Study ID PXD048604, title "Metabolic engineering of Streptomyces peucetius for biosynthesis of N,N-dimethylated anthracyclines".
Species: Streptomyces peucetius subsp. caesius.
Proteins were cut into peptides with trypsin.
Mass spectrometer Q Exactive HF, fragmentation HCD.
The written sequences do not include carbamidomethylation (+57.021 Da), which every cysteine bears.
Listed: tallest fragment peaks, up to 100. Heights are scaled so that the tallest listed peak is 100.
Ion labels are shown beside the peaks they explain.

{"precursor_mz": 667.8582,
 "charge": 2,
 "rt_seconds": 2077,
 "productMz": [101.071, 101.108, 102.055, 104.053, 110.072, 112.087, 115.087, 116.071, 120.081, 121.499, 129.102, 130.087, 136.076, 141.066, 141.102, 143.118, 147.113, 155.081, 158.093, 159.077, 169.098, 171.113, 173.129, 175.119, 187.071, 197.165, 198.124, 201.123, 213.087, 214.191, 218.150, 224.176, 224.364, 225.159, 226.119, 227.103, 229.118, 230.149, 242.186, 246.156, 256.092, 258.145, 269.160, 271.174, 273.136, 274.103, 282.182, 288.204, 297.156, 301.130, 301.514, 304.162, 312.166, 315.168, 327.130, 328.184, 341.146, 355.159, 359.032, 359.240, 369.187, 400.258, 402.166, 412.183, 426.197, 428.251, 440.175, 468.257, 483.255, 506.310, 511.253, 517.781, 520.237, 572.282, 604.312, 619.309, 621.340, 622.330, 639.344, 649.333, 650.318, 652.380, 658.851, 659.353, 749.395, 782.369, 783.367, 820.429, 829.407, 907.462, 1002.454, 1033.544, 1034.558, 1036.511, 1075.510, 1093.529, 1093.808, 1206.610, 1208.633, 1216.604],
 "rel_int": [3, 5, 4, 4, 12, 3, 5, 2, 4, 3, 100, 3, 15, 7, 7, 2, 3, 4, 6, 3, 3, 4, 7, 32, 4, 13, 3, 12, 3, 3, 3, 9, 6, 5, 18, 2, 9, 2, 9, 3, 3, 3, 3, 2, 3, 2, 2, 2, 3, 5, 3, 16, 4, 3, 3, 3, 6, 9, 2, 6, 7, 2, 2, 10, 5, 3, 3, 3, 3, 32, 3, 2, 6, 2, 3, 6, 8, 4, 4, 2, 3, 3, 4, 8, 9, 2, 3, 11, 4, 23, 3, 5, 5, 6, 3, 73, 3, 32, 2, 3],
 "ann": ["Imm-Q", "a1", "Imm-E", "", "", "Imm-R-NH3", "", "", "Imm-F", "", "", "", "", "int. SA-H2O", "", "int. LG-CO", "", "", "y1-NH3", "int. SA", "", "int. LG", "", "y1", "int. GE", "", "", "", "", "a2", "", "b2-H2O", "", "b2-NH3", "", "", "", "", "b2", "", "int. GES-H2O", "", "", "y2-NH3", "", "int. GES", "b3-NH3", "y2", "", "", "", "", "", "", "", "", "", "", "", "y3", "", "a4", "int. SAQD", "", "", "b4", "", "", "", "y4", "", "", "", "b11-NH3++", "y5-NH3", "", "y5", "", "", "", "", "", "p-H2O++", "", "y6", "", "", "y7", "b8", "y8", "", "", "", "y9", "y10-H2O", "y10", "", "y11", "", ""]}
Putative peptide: KLGESAQDFALR (fairly confident) / KIGESAQDFALR (doubtful)
Mods: none; Calculated mass: 1333.6990 Da; Precursor mass error: +2.1 ppm; Share of listed intensity explained: 45%; Bonds covered: 11 of 11; Order not fixed by the main ion series: none